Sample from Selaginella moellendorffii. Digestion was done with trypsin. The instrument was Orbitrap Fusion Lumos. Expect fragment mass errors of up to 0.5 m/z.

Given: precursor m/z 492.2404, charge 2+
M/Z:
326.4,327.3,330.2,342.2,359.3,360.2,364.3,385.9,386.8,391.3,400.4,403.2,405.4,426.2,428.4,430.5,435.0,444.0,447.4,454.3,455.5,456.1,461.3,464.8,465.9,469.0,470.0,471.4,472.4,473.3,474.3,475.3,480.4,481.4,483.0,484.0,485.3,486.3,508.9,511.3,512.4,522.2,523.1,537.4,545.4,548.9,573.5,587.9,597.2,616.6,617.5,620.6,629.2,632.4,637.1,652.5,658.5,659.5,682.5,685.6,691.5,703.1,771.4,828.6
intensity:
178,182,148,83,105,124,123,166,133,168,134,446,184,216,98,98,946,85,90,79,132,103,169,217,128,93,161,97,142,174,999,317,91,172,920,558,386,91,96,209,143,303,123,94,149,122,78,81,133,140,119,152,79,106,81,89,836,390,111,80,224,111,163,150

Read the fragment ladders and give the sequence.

Precursor m/z = 492.2404, charge = 2+, neutral mass = 982.466 Da.

With water plus a proton (19.018) as the starting point, the y ladder from the C-terminus reads:
y(n) 364.3: +345.3 = a stretch of undetermined residues
y(n) 511.3: +147.0 = F
y(n) 658.5: +147.2 = F
y(n) 771.4: +112.9 = L/I
Last y ion to MH+: 212.1 = a gap that may be D + P, or L/I + V (this step gives no order)

The b series is read from the N-terminus and starts from a proton (1.007):
b(n) 326.4: +325.4 = a stretch of undetermined residues
b(n) 473.3: +146.9 = F
b(n) 620.6: +147.3 = F
b(n) 691.5: +70.9 = A
b(n) 828.6: +137.1 = H
Interval from the last b ion to the full peptide (MH+ less H2O): 136.9 = H

The steps fix {212.1}LFFAHH, where a mass stands for residues that they leave open. Any L could be I.

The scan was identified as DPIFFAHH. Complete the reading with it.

212.1 = DP (calculated 212.080)
Peptide mass: 982.466 Da (calculated).

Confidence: 0.99
Peak identities:
* 364.3 = y(3)
* 511.3 = y(4)
* 658.5 = y(5)
* 771.4 = y(6)
* 435.0 = y(7)(2+)
* 326.4 = b(3)
* 473.3 = b(4)
* 620.6 = b(5)
* 691.5 = b(6)
* 828.6 = b(7)
* 483.0 = p-H2O(2+)
* 659.5 = y(5) isotope